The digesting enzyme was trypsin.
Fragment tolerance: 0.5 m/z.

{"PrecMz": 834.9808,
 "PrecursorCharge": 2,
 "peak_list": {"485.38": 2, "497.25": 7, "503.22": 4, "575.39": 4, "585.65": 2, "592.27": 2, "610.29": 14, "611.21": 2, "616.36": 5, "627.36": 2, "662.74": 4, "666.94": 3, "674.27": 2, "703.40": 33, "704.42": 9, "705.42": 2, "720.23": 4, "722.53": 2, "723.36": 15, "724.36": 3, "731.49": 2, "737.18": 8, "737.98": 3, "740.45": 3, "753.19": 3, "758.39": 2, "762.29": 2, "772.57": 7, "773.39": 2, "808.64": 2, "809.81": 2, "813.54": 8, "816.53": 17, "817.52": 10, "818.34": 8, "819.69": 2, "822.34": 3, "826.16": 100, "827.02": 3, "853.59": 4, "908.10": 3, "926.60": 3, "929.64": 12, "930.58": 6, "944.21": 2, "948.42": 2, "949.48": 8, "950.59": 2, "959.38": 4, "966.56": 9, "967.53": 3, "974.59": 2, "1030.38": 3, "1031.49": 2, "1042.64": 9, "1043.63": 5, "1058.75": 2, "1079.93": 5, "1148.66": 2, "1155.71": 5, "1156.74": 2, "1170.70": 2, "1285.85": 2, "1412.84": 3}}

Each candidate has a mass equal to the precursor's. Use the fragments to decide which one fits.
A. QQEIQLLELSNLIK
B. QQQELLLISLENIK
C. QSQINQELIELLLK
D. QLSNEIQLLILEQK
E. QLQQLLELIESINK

It's B: QQQELLLISLENIK. Matches among the b and y ions: 9 for A, 12 for B, 1 for C, 2 for D and 8 for E.

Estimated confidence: almost certain, 99%
Fragment ions: y4 503.22; y5 616.36; y6 703.40; y7 816.53; y8 929.64; y9 1042.64; y10 1155.71; y12 1412.84; b5 627.36; b6 740.45; b7 853.59; b8 966.56; b4-17 497.25; b5-17 610.29; b6-18 722.53; b6-17 723.36; b8-17 949.48; b10-18 1148.66; parent-18^2+ 826.16; b5-17 iso1 611.21; y6 iso1 704.42; b6-17 iso1 724.36; y7 iso1 817.52; y8 iso1 930.58; b8-17 iso1 950.59; b8 iso1 967.53; y9 iso1 1043.63; y10 iso1 1156.74